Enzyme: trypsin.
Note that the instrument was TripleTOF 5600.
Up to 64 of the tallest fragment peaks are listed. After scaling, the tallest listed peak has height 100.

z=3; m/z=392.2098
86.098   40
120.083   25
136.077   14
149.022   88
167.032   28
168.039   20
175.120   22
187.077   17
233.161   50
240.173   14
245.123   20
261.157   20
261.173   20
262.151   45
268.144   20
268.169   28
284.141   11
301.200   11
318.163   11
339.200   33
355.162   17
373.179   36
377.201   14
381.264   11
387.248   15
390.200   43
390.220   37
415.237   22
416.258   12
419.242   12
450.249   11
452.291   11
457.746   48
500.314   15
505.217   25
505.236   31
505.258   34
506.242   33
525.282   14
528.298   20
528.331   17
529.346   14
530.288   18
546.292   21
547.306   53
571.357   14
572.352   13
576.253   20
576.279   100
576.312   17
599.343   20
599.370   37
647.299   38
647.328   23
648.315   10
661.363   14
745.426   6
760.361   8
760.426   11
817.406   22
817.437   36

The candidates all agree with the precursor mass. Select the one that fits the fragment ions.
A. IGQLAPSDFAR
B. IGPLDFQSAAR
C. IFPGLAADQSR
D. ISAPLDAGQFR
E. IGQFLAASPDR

Answer: C (IFPGLAADQSR).

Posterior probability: 0.99
Annotated peaks: 175.120 is y1, 262.151 is y2, 505.236 is y4, 576.279 is y5, 647.299 is y6, 817.406 is y8, 457.746 is y9++, 261.157 is b2, 415.237 is b4, 245.123 is y2-NH3, 373.179 is y3-NH3, 233.161 is a2, 339.200 is PGLA internal, 86.098 is imm L/I, 120.083 is imm F